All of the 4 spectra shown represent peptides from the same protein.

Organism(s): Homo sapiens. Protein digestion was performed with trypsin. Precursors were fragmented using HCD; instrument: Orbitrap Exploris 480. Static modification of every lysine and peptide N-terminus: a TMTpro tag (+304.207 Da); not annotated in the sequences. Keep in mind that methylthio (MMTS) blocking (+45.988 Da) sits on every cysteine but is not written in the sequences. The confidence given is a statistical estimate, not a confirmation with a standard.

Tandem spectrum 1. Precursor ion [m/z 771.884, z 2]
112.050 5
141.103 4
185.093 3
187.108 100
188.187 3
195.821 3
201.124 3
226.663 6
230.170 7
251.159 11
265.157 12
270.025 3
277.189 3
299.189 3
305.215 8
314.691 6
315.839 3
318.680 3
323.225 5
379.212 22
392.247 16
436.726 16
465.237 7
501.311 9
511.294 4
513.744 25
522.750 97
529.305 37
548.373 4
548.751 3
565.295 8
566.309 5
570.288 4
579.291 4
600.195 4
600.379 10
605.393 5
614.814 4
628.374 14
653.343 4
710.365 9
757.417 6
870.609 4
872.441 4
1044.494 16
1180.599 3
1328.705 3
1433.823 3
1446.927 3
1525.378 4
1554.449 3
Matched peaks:
- y2 +PA, 187.108
- b1 +S, 392.247
- b2 +H, 529.305
- b3 +V, 628.374
- b4 +E, 757.417
- b5 +D, 872.441
- b6^2 +G, 465.237
- b7 +D, 1044.494
- b7^2, 522.750
- b8^2 +I, 579.291
- b9^2 +A, 614.814
- b2-H2O, 511.294
- b7-H2O^2, 513.744
- b8-H2O^2, 570.288
- a2, 501.311
- a3, 600.379
- whole tag, 305.215
Putative peptide: SHVEDGDIAGAPA, secure, 99%

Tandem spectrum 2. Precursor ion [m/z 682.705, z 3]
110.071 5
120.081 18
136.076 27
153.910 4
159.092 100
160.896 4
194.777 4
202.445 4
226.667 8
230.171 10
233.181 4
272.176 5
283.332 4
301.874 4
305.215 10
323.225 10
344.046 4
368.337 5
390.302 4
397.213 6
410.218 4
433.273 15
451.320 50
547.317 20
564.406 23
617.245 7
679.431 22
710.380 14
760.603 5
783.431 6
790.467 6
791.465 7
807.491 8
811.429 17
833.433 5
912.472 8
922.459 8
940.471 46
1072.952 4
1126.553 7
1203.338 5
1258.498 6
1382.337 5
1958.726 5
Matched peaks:
- y1 +K, 451.320
- y2 +L, 564.406
- y3 +D, 679.431
- y4 +Q, 807.491
- b1 +Q, 433.273
- b2 +N, 547.317
- b3 +Y, 710.380
- b4 +T, 811.429
- b5 +E, 940.471
- b6 +W, 1126.553
- y4-NH3, 790.467
- b5-H2O, 922.459
- a4, 783.431
- a5, 912.472
- imm Y, 136.076
- imm W, 159.092
- whole tag, 305.215
Putative peptide: QNYTEWLQDLK, secure, 99%

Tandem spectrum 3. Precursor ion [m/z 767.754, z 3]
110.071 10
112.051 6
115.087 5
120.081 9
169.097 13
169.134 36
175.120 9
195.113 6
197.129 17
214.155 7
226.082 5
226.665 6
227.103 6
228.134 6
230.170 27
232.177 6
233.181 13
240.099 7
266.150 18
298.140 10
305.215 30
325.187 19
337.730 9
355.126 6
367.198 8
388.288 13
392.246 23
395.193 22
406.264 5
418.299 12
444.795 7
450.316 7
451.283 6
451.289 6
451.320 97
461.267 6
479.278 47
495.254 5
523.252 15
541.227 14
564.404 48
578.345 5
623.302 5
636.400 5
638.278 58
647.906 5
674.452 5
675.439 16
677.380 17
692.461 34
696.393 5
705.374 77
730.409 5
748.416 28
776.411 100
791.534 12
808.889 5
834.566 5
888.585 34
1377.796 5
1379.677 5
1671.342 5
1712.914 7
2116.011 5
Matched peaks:
- y1 +K, 451.320
- y2 +L, 564.404
- y3 +Q, 692.461
- y4 +V, 791.534
- y5 +P, 888.585
- y5^2, 444.795
- b1 +S, 392.246
- b2 +S, 479.278
- b4 +PE, 705.374
- b5 +A, 776.411
- y3-H2O, 674.452
- y3-NH3, 675.439
- b2-H2O, 461.267
- a2, 451.283
- a4, 677.380
- a5, 748.416
- int(AP), 169.097
- int(PV-CO), 169.134
- int(PP), 195.113
- int(PV), 197.129
- int(PE), 227.103
- int(VQ), 228.134
- int(APP), 266.150
- int(PEA), 298.140
- int(PVQ), 325.187
- int(PEAP), 395.193
- int(PPAEQ), 523.252
- int(PAEQD), 541.227
- int(PPAEQD), 638.278
- whole tag, 305.215
Putative peptide: SSPEAPPAEQDPVQLK, secure, 99%

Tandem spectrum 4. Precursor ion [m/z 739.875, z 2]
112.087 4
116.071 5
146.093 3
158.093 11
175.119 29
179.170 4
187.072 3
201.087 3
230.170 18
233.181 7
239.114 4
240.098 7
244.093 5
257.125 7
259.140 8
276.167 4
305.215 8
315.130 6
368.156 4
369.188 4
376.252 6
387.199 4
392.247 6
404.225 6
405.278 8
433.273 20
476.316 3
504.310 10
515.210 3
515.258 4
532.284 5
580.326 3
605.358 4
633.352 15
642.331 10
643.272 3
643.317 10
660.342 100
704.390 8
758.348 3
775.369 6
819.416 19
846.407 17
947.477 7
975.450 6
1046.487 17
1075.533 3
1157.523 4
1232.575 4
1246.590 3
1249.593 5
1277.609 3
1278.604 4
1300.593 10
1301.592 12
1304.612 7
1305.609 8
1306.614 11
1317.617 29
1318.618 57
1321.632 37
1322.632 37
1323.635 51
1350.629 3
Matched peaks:
- y1 +R, 175.119
- y2 +T, 276.167
- y3 +Q, 404.225
- y4 +Q, 532.284
- y5 +Q, 660.342
- y6 +D, 775.369
- y7 +A, 846.407
- y8 +E, 975.450
- y9 +A, 1046.487
- b1 +Q, 433.273
- b2 +A, 504.310
- b3 +E, 633.352
- b4 +A, 704.390
- b5 +D, 819.416
- b6 +Q, 947.477
- b7 +Q, 1075.533
- y1-NH3, 158.093
- y2-NH3, 259.140
- y3-NH3, 387.199
- y4-NH3, 515.258
- y5-H2O, 642.331
- y5-NH3, 643.317
- y6-NH3, 758.348
- a1, 405.278
- a2, 476.316
- a3, 605.358
- int(AD), 187.072
- int(AE), 201.087
- int(DQ), 244.093
- int(QQ), 257.125
- int(ADQ), 315.130
- imm R-NH3, 112.087
- whole tag, 305.215
Putative peptide: QAEADQQQTR, secure, 99%

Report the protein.
Ribosome-binding protein 1 (RRBP1, Q9P2E9).

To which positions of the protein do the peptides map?
QAEADQQQTR (979-988), QNYTEWLQDLK (1080-1090), SHVEDGDIAGAPA (1263-1275), SSPEAPPAEQDPVQLK (1276-1291).

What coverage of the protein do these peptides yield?
50 of its 1410 residues (4%).